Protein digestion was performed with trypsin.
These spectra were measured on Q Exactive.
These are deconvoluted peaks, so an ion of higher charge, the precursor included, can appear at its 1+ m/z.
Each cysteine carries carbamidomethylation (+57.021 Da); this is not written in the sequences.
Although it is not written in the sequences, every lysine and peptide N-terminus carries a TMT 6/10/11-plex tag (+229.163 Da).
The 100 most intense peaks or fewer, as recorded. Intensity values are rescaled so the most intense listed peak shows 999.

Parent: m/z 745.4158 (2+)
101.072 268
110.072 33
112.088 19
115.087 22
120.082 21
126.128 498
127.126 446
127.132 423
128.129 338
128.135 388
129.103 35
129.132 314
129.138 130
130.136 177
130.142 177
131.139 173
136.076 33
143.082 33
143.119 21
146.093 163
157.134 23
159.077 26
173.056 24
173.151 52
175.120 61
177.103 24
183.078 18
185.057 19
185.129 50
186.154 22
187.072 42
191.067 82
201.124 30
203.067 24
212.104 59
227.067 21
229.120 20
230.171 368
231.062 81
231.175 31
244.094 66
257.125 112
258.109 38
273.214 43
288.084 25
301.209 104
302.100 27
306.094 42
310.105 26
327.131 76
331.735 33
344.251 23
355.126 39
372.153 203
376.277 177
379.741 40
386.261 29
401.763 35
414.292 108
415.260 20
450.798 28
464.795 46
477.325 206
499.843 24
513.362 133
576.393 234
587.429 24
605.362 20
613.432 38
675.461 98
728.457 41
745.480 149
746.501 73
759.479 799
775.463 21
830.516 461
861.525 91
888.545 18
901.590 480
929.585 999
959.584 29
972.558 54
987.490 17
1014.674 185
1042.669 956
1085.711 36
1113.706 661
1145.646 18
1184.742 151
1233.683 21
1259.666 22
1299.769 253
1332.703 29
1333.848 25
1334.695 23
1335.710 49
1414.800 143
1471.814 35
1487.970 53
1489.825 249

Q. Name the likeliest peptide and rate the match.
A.
  KGDAVLAADDG - confident, 99%

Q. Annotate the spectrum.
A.
115.087: int. AA-CO
126.128: tag reporter
127.126: tag reporter
127.132: tag reporter
128.129: tag reporter
128.135: tag reporter
129.132: tag reporter
129.138: tag reporter
130.136: tag reporter
130.142: tag reporter
131.139: tag reporter
143.082: int. AA
157.134: int. LA-CO
159.077: int. DA-CO
173.056: y_2-H2O
185.129: int. LA
187.072: int. DA
191.067: y_2
203.067: int. DD-CO
230.171: intact tag
231.062: int. DD
231.175: intact tag M+1
244.094: int. GDA
258.109: int. AAD
288.084: y_3-H2O
302.100: int. ADD
306.094: y_3
587.429: b_1
759.479: b_3
830.516: b_4
901.590: a_5
929.585: b_5
1014.674: a_6
1042.669: b_6
1085.711: a_7
1113.706: b_7
1184.742: b_8
1299.769: b_9
1414.800: b_10
1489.825: prec

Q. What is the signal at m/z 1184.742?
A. The ion b_8 gives the peak at m/z 1184.742; it corresponds to the first 8 residues (KGDAVLAA), charge 1+.

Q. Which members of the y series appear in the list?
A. y2 and y3.

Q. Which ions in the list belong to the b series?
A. b1, b3, b4, b5, b6, b7, b8, b9 and b10.